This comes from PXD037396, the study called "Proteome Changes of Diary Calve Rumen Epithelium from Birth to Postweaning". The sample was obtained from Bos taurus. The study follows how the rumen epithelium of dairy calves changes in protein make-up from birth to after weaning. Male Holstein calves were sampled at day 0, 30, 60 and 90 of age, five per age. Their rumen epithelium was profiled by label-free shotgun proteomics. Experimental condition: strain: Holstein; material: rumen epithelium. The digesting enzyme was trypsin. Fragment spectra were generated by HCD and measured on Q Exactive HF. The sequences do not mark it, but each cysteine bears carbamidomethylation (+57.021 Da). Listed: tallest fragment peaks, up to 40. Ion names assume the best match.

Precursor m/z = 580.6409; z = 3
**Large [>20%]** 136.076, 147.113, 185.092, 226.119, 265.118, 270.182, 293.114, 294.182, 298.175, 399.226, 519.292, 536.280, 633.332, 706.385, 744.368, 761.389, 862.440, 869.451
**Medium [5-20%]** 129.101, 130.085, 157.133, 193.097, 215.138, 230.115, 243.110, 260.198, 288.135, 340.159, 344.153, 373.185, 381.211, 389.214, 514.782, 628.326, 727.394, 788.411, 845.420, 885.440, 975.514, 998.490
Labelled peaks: 147.113 [y1] | 260.198 [y2] | 788.411 [y7] | 628.326 [b6] | 727.394 [b7] | 129.101 [y1-H2O] | 130.085 [y1-NH3]
Peptide call: VKGDLDVAGPNLEGDLK
P(correct): 0.90
Mods: none
Elemental formula: C75H126N20O27
Mass error: -5.3 ppm
Share of listed intensity explained: 9%
Bond coverage: 5 of 16
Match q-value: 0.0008
Protein: AHNAK nucleoprotein (AHNAK, A0A3Q1NE82)
Residues: 3225-3241
Neutral mass: 1738.901 Da
Apparently also in the isolation window: YEYGIFNQK/2 at m/z 581.28, with 293.114 [b2] | 389.214 [y3] | 536.280 [y4] | 706.385 [y6] | 869.451 [y7] | 998.490 [y8]